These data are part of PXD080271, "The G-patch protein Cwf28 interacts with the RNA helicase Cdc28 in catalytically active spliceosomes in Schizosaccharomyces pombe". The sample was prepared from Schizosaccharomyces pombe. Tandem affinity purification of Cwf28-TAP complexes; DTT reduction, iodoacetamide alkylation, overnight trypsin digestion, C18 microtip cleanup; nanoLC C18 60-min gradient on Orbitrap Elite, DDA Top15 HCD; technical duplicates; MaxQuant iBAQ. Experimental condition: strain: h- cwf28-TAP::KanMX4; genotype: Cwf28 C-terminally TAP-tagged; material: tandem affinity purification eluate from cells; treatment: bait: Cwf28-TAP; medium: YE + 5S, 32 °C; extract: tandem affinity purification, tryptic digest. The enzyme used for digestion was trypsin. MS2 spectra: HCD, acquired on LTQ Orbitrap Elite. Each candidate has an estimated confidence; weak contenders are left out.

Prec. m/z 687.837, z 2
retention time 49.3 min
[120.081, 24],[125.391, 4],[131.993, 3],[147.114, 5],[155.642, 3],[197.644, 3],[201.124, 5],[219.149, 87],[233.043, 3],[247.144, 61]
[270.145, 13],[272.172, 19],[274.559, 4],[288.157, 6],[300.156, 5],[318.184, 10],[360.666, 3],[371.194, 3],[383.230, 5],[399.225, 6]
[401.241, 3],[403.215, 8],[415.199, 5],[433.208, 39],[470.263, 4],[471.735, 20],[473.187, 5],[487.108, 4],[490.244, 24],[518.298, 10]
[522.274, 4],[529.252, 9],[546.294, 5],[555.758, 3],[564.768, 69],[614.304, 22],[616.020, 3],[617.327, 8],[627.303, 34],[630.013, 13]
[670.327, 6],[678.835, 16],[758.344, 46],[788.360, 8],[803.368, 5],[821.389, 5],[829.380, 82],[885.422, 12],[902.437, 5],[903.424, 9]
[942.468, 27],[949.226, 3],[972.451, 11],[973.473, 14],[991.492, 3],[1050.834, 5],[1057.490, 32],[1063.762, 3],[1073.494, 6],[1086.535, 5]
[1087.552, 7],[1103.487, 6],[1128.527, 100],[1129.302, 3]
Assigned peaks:
mz,ion
120.081,F immonium
219.149,a2
247.144,b2
272.172,y2
300.156,int(ADI)
318.184,b3
371.194,int(ADIA)
399.225,int(VADI)
403.215,y3
415.199,y7++
433.208,b4
471.735,y8++
490.244,y4
518.298,a5
529.252,y9++
546.294,b5
555.758,y10-H2O++
564.768,y10++
614.304,y11++
617.327,b6
627.303,y5
678.835,p-H2O++
758.344,y6
829.380,y7
885.422,b8
942.468,y8
972.451,b9
1057.490,y9
1103.487,b10
1128.527,y10
Top candidate: FVADIAMHSMPR, probability 99%
Modifications: none; Formula: C60H95N17O16S2; Explained intensity: 82%; Backbone bonds with an ion: 10 of 11; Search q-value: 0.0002; Source protein: Pre-mRNA-processing factor 17 (prp17, O43071); Position in protein: 433-444; Organism: Schizosaccharomyces pombe; Order not fixed by the main ion series: P11-R12